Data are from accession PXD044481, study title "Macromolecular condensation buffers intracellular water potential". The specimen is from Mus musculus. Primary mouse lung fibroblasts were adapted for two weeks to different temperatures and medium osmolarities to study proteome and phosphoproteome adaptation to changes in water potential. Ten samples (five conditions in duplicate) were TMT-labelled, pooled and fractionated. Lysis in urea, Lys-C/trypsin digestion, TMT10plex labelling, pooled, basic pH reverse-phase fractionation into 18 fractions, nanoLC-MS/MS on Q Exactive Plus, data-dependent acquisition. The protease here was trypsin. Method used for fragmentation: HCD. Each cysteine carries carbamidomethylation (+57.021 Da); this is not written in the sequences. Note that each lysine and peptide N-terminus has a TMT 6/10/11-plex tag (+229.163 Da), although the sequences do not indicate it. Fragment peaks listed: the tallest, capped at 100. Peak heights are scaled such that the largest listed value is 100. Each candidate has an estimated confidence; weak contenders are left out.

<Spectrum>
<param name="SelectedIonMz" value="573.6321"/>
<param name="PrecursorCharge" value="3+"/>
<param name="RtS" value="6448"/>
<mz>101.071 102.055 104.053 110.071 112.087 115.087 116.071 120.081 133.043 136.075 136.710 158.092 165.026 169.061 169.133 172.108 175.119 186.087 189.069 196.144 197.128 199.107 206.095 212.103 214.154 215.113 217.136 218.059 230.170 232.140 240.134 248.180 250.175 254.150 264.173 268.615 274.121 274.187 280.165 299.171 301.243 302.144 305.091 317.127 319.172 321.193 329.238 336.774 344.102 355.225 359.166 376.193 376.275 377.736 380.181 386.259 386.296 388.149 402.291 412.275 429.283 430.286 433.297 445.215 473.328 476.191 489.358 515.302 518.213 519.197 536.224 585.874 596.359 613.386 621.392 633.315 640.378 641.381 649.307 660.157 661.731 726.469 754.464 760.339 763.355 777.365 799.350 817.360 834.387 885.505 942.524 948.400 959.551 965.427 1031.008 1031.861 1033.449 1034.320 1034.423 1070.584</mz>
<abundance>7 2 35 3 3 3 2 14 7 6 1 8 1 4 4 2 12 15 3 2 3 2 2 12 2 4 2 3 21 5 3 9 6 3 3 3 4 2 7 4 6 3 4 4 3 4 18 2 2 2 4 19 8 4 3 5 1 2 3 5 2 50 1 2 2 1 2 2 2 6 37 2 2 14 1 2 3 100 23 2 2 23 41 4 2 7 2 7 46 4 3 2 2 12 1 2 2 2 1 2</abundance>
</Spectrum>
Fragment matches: 175.119 y1; 232.140 y2; 319.172 y3; 376.193 y4; 536.224 y5; 268.615 y5++; 649.307 y6; 777.365 y7; 834.387 y8; 965.427 y9; 329.238 b1; 430.286 b2; 641.381 b4; 754.464 b5; 885.505 b6; 942.524 b7; 1070.584 b8; 158.092 y1-NH3; 215.113 y2-NH3; 302.144 y3-NH3; 359.166 y4-NH3; 518.213 y5-H2O; 519.197 y5-NH3; 760.339 y7-NH3; 380.181 y7-H2O++; 817.360 y8-NH3; 948.400 y9-NH3; 412.275 b2-H2O; 301.243 a1; 402.291 a2; 613.386 a4; 726.469 a5; 186.087 GQ internal; 189.069 MG internal; 199.107 TP internal; 212.103 PN internal; 218.059 CG internal; 274.121 LC internal; 299.171 GQL internal; 305.091 CGS internal; 317.127 MGQ internal; 101.071 imm Q; 104.053 imm M; 112.087 imm R-NH3; 133.043 imm C(cam); 230.170 cleaved tag
Match: VTPNLMGQLCGSGR
Confidence: 99%
Modified residues: only the fixed ones | Precursor error: -3.6 ppm | Matched intensity: 80% | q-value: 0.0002 | Measured neutral mass: 1717.874 Da